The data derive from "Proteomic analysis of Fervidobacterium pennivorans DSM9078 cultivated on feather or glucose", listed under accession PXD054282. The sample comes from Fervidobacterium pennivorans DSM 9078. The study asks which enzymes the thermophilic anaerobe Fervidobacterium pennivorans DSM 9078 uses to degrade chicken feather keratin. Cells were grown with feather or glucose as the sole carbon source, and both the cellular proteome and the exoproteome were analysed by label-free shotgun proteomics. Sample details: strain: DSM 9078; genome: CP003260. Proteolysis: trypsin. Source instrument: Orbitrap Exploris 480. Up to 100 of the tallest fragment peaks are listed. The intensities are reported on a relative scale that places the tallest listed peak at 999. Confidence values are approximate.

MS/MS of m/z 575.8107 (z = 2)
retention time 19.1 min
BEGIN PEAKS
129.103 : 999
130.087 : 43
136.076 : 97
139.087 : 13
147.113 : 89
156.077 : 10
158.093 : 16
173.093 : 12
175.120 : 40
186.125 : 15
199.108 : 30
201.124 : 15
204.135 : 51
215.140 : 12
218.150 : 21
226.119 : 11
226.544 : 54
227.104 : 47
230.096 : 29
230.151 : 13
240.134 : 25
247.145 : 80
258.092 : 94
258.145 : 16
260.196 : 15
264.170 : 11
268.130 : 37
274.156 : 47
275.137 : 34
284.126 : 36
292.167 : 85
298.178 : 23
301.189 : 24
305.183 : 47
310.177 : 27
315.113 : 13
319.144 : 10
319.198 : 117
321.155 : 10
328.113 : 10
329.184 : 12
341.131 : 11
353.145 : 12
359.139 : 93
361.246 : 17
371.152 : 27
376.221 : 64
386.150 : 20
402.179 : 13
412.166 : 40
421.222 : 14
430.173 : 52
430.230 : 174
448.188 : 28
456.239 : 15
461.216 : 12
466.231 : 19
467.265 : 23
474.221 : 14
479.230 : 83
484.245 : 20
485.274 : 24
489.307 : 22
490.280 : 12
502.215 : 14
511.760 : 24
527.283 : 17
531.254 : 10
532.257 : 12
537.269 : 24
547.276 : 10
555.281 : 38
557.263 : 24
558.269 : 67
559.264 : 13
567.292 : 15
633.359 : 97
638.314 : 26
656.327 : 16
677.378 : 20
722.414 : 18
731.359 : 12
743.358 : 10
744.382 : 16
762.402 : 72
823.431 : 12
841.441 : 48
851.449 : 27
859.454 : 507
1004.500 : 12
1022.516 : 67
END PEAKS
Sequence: KYPEGSIATGK, probability 99%
Mods: none | Molecular formula: C51H83N13O17 | Monoisotopic mass: 1149.6030 Da | Matched intensity: 63% | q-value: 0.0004 | Protein's organism: Fervidobacterium pennivorans | Observed mass: 1149.607 Da
Fragment assignments:
129.103	y1-H2O
130.087	y1-NH3
136.076	immonium Y
147.113	y1
186.125	y2-H2O
204.135	y2
240.134	GSI-H2O internal
258.145	GSI internal
264.170	a2
274.156	b2-H2O
275.137	b2-NH3
284.126	PEG internal
292.167	b2
305.183	y3
329.184	GSIA internal
376.221	y4
421.222	y9-H2O(2+)
430.230	y9(2+)
484.245	PEGSI internal
489.307	y5
511.760	y10(2+)
555.281	PEGSIA internal
567.292	precursor-NH3(2+)
633.359	y7
762.402	y8
841.441	y9-H2O
859.454	y9
1004.500	b10
1022.516	y10